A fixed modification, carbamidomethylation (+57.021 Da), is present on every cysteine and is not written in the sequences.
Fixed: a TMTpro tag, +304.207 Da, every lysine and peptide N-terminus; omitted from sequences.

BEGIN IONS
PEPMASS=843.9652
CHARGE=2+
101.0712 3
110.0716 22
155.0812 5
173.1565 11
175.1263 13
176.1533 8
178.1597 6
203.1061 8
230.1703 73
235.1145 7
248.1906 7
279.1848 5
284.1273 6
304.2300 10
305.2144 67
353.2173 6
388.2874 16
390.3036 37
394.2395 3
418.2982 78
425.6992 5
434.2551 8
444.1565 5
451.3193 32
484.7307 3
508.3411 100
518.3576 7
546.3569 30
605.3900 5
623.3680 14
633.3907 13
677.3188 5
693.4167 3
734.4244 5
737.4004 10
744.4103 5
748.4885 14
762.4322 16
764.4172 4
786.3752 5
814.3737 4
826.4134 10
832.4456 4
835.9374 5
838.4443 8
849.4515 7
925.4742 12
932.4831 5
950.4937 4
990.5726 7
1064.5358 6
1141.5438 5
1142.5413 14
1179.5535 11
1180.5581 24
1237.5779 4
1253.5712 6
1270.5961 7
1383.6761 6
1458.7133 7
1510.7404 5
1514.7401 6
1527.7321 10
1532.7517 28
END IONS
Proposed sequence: LQSESTNN[+0.9840]GK
Est. probability: 99%
Runners-up: none close
Mods: deamidation on N8
Elemental formula: C58[13C]14H121N15[15N]4O26
Matched intensity: 54%
Bond coverage: 9 of 9
From protein: Exosome RNA helicase MTR4 (MTREX, P42285)
Location: 52-61
Taxon: Homo sapiens
Precursor neutral mass: 1685.916 Da
Identified fragments:
451.3193,y1 +K
508.3411,y2 +G
623.3680,y3 +N[+0.9840]
737.4004,y4 +N
838.4443,y5 +T
925.4742,y6 +S
1141.5438,y8 +SE
418.2982,b1 +L
546.3569,b2 +Q
633.3907,b3 +S
762.4322,b4 +E
849.4515,b5 +S
950.4937,b6 +T
1064.5358,b7 +N
1179.5535,b8 +N[+0.9840]
744.4103,b4-H2O
832.4456,b5-NH3
932.4831,b6-H2O
390.3036,a1
518.3576,a2
605.3900,a3
101.0712,imm Q
305.2144,intact tag

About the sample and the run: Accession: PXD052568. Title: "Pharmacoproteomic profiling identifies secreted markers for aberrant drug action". The sample was taken from Homo sapiens. Experimental condition: strain: HepaRG. Cleavage enzyme: trypsin.